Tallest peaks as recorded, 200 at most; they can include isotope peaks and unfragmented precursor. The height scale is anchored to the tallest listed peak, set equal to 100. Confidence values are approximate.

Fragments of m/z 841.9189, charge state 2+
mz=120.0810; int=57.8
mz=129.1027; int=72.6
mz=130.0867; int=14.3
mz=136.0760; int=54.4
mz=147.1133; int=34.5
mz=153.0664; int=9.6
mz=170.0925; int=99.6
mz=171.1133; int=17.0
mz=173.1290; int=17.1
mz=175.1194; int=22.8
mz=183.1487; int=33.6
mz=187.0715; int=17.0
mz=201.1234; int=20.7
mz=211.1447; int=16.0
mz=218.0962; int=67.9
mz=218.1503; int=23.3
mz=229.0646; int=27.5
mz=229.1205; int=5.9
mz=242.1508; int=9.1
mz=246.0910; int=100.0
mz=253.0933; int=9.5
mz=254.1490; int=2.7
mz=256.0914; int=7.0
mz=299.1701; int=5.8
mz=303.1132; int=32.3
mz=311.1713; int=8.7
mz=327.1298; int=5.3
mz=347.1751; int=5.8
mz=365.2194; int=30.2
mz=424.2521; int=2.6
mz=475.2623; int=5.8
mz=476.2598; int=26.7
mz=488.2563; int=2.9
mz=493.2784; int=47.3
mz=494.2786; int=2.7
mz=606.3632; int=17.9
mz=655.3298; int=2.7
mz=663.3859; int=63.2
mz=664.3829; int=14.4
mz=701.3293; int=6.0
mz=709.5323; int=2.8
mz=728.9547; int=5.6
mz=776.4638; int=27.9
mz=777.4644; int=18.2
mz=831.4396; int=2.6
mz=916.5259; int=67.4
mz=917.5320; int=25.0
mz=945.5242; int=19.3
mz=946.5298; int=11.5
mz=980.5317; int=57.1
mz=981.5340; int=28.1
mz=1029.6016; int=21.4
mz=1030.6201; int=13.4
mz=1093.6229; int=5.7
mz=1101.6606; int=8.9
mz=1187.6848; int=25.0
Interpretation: NMGESALGM[Oxidation]IGIQFAK - 0.99
Elemental formula: C72H119N19O23S2
Monoisotopic mass: 1681.8168 Da
Precursor mass error: +3.9 ppm
Matched intensity: 68%
Backbone bonds with an ion: 10 of 15
Observed mass: 1681.823 Da
Identified fragments: 147.1133 (y1+ +K), 218.1503 (y2+ +A), 365.2194 (y3+ +F), 493.2784 (y4+ +Q), 606.3632 (y5+ +I), 663.3859 (y6+ +G), 776.4638 (y7+ +I), 980.5317 (y9+ +GM[Oxidation]), 246.0910 (b2+ +NM), 303.1132 (b3+ +G), 129.1027 (y1-H2O+), 130.0867 (y1-NH3+), 201.1234 (y2-NH3+), 916.5259 (y9-CH4SO+), 1187.6848 (y12-CH4SO+), 229.0646 (b2-NH3+), 218.0962 (a2+), 171.1133 (int. LG), 187.0715 (int. GE), 242.1508 (int. IQ), 299.1701 (int. GIQ), 347.1751 (int. QFA), 120.0810 (immonium F), 494.2786 (y4+ M+1), 664.3829 (y6+ M+1), 777.4644 (y7+ M+1), 917.5320 (y9-CH4SO+ M+1), 981.5340 (y9+ M+1)

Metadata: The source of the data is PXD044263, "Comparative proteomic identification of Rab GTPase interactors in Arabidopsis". Source organism: Arabidopsis thaliana. Digest: trypsin. Instrument used: Q Exactive.